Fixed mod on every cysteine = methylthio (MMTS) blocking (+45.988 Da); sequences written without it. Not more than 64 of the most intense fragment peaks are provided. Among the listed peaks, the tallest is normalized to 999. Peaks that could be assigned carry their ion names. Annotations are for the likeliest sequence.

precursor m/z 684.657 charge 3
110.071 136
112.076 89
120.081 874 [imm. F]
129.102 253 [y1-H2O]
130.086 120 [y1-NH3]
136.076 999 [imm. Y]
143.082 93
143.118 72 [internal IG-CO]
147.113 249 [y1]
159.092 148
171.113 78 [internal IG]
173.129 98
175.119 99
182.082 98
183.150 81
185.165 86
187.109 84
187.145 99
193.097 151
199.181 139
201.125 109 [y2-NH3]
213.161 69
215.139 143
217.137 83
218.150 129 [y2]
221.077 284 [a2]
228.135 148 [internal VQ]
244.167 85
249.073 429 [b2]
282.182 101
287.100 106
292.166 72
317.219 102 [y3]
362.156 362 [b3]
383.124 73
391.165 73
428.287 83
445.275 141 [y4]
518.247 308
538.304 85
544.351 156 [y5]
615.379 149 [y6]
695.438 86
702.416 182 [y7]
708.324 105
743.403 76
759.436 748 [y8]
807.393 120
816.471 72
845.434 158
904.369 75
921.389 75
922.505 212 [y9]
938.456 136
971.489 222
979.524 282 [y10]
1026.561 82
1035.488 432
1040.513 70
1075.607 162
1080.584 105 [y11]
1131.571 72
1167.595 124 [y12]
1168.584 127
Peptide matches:
1) VCLIGCGFSTGYGSAVQVAK	0.99
Mods: only the fixed ones | Elemental formula: C88H142N22O26S4 | Calculated monoisotopic mass: 2050.9348 Da | Bonds covered: 14 of 19 | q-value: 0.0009 | Order taken from the database: V1-C2, I4-F8

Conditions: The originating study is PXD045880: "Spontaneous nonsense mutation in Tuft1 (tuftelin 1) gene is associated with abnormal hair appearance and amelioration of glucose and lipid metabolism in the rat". The sample analysed here came from Rattus norvegicus. The sample: strain: BXH6 recombinant inbred; material: liver; genotype: wild type. The sample was digested using trypsin. Data were collected with HCD fragmentation on Orbitrap Exploris 480.